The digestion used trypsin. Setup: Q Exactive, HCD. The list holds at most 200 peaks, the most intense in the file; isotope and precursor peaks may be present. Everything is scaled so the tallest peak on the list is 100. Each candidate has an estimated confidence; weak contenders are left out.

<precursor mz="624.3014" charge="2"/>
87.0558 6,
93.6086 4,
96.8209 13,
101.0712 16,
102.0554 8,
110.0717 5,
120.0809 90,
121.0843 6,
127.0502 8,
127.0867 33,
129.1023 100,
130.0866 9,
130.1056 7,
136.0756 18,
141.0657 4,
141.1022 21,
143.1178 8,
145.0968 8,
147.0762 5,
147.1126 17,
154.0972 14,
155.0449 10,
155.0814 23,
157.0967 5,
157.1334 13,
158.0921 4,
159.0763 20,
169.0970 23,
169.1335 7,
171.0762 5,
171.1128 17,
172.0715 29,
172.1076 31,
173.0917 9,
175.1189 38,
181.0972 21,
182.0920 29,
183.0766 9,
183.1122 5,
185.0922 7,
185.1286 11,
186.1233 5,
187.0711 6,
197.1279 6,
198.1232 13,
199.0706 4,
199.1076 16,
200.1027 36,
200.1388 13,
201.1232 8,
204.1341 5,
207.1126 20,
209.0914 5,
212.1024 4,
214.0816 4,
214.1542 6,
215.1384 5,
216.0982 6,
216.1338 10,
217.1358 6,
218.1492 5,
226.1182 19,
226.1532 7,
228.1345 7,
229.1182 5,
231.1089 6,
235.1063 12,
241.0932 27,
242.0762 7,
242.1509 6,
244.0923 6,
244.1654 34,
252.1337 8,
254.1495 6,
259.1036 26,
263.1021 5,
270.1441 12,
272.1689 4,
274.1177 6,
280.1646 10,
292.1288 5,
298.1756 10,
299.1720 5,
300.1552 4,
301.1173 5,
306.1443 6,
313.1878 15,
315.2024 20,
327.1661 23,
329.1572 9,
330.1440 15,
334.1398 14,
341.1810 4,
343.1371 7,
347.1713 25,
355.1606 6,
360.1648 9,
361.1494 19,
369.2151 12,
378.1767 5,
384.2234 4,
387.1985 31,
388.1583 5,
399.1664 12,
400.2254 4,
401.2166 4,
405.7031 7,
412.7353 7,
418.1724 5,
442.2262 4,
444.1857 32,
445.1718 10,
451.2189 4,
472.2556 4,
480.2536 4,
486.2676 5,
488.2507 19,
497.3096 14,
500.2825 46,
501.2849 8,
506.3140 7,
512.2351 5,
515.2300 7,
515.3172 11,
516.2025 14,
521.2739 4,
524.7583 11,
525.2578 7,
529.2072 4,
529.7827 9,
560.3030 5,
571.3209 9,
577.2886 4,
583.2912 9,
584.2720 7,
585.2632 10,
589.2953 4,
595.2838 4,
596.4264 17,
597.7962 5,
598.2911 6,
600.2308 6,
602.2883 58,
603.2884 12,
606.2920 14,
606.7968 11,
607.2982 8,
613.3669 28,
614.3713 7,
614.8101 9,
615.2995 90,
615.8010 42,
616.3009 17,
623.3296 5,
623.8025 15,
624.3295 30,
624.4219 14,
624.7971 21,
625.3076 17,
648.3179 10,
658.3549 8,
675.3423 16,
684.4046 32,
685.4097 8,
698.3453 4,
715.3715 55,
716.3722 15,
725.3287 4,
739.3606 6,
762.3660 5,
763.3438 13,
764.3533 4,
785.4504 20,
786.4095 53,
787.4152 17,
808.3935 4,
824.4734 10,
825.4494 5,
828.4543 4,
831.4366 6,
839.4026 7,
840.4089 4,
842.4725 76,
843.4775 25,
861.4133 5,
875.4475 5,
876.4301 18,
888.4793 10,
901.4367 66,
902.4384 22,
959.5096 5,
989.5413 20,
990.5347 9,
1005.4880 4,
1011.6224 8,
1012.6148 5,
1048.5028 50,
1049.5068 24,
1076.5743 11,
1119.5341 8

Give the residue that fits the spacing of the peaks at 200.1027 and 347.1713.
The match is phenylalanine (F): gap 147.0686, residue mass 147.0684.

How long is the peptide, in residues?
The peptide has 11 residues.

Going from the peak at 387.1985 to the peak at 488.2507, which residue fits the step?
The peaks are 101.0522 apart, matching threonine (T) with residue mass 101.0477.

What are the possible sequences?
QAFN(deam)AINTPDR
Posterior probability: 99%
Close rivals: none found

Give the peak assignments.
imm N at 87.06 | a1 at 101.07 | imm F at 120.08 | imm F+i at 121.08 | y1-NH3 at 158.09 | a2 at 172.11 | y1 at 175.12 | b2-H2O at 182.09 | b2-NH3 at 183.08 | b2 at 200.10 | internal AIN at 299.17 | internal N(deam)AI at 300.16 | b3-H2O at 329.16 | b3-NH3 at 330.14 | internal AFN(deam) at 334.14 | b3 at 347.17 | y3 at 387.20 | b4-H2O at 444.19 | b4-NH3 at 445.17 | y8²⁺ at 451.22 | y4 at 488.25 | y9²⁺ at 524.76 | y9²⁺+i at 525.26 | y5-H2O at 584.27 | y5-NH3 at 585.26 | y5 at 602.29 | y5+i at 603.29 | parent-H2O²⁺ at 615.30 | parent-H2O²⁺+i at 615.80 | parent-H2O²⁺+2i at 616.30 | y6-NH3 at 698.35 | y6 at 715.37 | y6+i at 716.37 | y7 at 786.41 | y7+i at 787.42 | b8 at 861.41 | y8 at 901.44 | y8+i at 902.44 | y9 at 1048.50 | y9+i at 1049.51 | y10 at 1119.53

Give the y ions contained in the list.
y1, y3, y4, y5, y6, y7, y8, y9 and y10.

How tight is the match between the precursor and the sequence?
The error is -4.8 ppm, given a calculated m/z of 624.3044.